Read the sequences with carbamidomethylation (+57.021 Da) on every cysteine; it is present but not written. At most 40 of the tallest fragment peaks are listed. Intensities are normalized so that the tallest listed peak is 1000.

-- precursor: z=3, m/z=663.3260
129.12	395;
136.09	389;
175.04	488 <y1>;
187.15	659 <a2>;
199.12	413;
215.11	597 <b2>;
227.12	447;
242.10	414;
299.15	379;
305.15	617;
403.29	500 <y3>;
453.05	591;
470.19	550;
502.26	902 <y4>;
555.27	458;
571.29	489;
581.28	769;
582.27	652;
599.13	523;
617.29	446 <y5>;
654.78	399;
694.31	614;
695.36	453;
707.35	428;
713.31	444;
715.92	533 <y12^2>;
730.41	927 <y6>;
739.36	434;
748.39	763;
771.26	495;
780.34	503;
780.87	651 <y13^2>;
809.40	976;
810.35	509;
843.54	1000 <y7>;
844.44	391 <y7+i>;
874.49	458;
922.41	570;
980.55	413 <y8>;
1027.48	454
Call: VDTLESEM[Oxidation]SHLIDVVER (confidence 99%)
Formula: C83H138N22O32S
Explained intensity: 34%
Cleavages seen: 10 of 16
Precursor neutral mass: 1986.956 Da
Order not shown by the fragments: V1-D2, T3-L4, S6-S9, V15-E16

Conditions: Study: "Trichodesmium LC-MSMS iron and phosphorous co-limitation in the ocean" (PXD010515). The analysed material came from Trichodesmium erythraeum IMS101. Sample conditions: strain: IMS101. The proteins were cleaved with trypsin. Instrument | Orbitrap Fusion. Expect fragment mass errors of up to 0.5 m/z.